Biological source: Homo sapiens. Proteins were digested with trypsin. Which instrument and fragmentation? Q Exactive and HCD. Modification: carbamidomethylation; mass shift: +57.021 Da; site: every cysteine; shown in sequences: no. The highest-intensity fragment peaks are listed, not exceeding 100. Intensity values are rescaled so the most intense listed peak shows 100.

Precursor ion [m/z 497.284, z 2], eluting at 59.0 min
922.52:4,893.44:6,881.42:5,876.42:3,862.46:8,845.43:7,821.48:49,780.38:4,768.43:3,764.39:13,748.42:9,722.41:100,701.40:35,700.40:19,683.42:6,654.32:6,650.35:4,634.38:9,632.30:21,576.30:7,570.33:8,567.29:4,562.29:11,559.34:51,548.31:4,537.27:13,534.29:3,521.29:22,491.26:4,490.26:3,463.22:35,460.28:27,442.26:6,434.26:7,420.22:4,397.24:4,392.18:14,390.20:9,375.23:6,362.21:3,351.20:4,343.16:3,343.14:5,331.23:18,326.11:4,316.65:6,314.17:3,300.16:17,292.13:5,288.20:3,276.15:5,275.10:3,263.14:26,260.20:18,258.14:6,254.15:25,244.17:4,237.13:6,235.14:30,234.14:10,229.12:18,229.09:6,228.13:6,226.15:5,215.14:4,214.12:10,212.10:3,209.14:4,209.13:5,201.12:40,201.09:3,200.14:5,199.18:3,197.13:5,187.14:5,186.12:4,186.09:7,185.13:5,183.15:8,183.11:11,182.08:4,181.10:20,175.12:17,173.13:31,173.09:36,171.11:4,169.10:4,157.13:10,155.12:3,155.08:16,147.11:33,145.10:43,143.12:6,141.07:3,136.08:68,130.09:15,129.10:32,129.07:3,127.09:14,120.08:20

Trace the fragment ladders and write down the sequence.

The neutral mass is 992.553 Da for the 2+ precursor at m/z 497.284.

We read the y series from the C-terminus, starting from water plus a proton (19.018):
y1 147.11: +128.09 = K
y2 260.20: +113.09 = L/I
y3 331.23: +71.03 = A
y4 460.28: +129.05 = E
y5 559.34: +99.06 = V
y6 722.41: +163.07 = Y
y7 821.48: +99.07 = V
y8 922.52: +101.04 = T
From the end of the y ladder to the whole peptide (MH+): 71.04 = A

b ladder, starting at 1.007 for a proton, read from the N-terminus:
b2 173.09: +172.08 = a gap (could be A + T, in either order)
b? 534.29: +361.20 = a gap, left open

Match = ATVYVEAIK, mass (calc.) = 992.554 Da. Caveat: nothing in these steps tells L from I.

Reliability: firm, 99%
Peak annotations:
- 129.10: y1-H2O
- 130.09: y1-NH3
- 136.08: Y immonium
- 145.10: a2
- 147.11: y1
- 155.08: b2-H2O
- 173.09: b2
- 244.17: a3
- 254.15: b3-H2O
- 260.20: y2
- 300.16: int(VEA)
- 314.17: int(EAI)
- 331.23: y3
- 362.21: int(VYV)
- 392.18: int(YVE)
- 442.26: y4-H2O
- 460.28: y4
- 463.22: int(YVEA)
- 534.29: b5
- 559.34: y5
- 722.41: y6
- 821.48: y7
- 922.52: y8